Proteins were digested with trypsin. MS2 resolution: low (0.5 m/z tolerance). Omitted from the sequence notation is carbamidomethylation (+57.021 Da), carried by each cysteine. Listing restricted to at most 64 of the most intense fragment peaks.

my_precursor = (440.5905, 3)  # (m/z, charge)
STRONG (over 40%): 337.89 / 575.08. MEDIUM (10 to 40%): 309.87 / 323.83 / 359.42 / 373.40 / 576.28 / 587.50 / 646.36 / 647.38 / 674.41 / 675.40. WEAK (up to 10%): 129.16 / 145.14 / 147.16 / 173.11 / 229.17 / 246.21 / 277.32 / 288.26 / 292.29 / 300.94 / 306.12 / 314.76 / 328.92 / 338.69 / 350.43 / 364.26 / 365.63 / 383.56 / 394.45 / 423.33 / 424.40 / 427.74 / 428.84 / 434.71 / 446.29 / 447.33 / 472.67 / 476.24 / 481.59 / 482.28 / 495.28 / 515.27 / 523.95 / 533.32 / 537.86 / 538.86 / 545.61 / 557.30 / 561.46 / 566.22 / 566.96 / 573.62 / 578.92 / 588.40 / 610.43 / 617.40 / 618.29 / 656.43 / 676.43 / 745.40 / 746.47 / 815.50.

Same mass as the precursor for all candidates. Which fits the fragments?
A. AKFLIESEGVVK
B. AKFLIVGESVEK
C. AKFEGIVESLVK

C, i.e. AKFEGIVESLVK. How many b and y ions does each candidate match? 8 for A, 4 for B and 18 for C.

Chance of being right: 0.99
Peak annotations: 147.16 y(1) | 246.21 y(2) | 359.42 y(3) | 446.29 y(4) | 288.26 y(5) 2+ | 674.41 y(6) | 337.89 y(6) 2+ | 394.45 y(7) 2+ | 476.24 b(4) | 533.32 b(5) | 646.36 b(6) | 323.83 b(6) 2+ | 745.40 b(7) | 373.40 b(7) 2+ | 537.86 b(10) 2+ | 587.50 b(11) 2+ | 364.26 b(7)-H2O 2+ | 647.38 b(6) iso1 | 675.40 y(6) iso1 | 746.47 b(7) iso1